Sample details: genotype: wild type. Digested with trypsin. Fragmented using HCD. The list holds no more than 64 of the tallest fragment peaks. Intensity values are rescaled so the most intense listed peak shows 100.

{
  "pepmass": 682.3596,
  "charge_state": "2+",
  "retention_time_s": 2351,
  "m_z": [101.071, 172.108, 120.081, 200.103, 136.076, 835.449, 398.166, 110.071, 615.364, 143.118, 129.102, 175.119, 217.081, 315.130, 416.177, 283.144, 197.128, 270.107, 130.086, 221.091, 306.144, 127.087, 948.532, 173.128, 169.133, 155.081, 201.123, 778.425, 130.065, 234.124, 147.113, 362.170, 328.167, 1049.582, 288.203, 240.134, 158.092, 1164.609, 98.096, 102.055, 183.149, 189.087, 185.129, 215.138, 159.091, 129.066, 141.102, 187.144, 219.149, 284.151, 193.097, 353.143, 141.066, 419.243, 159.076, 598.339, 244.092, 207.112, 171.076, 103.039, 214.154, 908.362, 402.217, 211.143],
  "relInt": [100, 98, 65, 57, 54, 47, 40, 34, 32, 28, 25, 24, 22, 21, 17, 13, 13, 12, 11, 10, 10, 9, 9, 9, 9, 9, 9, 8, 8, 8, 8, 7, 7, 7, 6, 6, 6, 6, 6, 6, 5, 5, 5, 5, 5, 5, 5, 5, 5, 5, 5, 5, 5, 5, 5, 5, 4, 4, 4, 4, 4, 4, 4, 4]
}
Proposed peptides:
1. [+57.0215]-AADTIGYPVMIR: fairly confident
Formula: C60H98N16O18S
Precursor mass error: +5.9 ppm
Neutral mass: 1362.705 Da
Ions assigned:
101.071 → a1
172.108 → a2
200.103 → b2
136.076 → Y immonium
835.449 → y7
398.166 → b4-H2O
615.364 → y5
175.119 → y1
217.081 → int(DT)
315.130 → b3
416.177 → b4
197.128 → int(PV)
221.091 → int(GY)
948.532 → y8
169.133 → int(PV-CO)
778.425 → y6
328.167 → int(PVM)
1049.582 → y9
288.203 → y2
158.092 → y1-NH3
1164.609 → y10
189.087 → int(DT-CO)
215.138 → int(TI)
129.066 → b1
187.144 → int(TI-CO)
193.097 → int(GY-CO)
419.243 → y3
598.339 → y5-NH3
402.217 → y3-NH3